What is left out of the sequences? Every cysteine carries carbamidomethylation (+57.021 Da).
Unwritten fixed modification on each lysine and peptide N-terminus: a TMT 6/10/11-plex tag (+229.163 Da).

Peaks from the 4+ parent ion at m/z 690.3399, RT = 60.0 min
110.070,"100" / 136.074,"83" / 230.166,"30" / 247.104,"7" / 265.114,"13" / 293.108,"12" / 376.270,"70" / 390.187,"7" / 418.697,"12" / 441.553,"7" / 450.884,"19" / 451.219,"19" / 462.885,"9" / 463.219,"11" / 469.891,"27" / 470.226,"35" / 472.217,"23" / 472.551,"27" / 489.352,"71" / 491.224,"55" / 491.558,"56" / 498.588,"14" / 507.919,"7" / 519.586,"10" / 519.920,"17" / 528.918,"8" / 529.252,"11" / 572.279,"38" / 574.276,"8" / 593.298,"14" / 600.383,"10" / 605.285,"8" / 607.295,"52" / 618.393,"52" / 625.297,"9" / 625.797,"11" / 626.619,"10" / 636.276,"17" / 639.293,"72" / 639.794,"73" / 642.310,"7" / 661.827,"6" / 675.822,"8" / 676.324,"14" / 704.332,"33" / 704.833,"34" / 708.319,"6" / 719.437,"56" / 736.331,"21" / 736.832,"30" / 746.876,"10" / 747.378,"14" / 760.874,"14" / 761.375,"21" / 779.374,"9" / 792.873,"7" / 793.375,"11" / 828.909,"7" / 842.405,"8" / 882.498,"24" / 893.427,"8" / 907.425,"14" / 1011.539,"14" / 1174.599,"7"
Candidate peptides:
1. M(ox)SGN(deam)GRELGEHGLYEYTELK	95%
Modifications: oxidation on M1 and deamidation on N4
Chemical formula: C114[13C]8H190N28[15N]2O40S
Calculated monoisotopic mass: 2757.3685 Da
Matched intensity: 66%
Bonds covered: 11 of 19
Stretches of unproven order: M1-N4, G5-E10
Assignments: 110.070 -> imm(H); 136.074 -> imm(Y); 639.794 -> b10++ iso1; 639.293 -> b10++; 489.352 -> y2; 376.270 -> y1; 491.558 -> b12+++ iso1; 719.437 -> y4; 491.224 -> b12+++; 618.393 -> y3; 572.279 -> b4-CH4SO; 230.166 -> whole tag; 736.832 -> b12++ iso1; 472.551 -> b11+++ iso1; 882.498 -> y5; 472.217 -> b11+++; 736.331 -> b12++; 636.276 -> b4; 1011.539 -> y6; 265.114 -> int YT; 293.108 -> int YE; 529.252 -> b13+++ iso1; 793.375 -> b13++ iso1; 600.383 -> y3-H2O; 528.918 -> b13+++; 1174.599 -> y7; 247.104 -> int YT-H2O; 792.873 -> b13++

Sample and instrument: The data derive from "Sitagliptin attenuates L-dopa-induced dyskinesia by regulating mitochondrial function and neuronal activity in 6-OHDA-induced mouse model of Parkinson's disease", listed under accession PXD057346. Organism(s): Mus musculus. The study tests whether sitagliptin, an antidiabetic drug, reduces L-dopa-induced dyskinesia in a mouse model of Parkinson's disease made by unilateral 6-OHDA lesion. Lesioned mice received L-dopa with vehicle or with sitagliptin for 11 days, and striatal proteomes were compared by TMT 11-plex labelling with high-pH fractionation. Conditions of this sample: run type: fraction series; material: striatum; mixed conditions: vehicle + L-dopa and sitagliptin + L-dopa; fraction: fraction 07. Digestion: trypsin. Fragmentation by HCD; spectra measured on Orbitrap Exploris 240.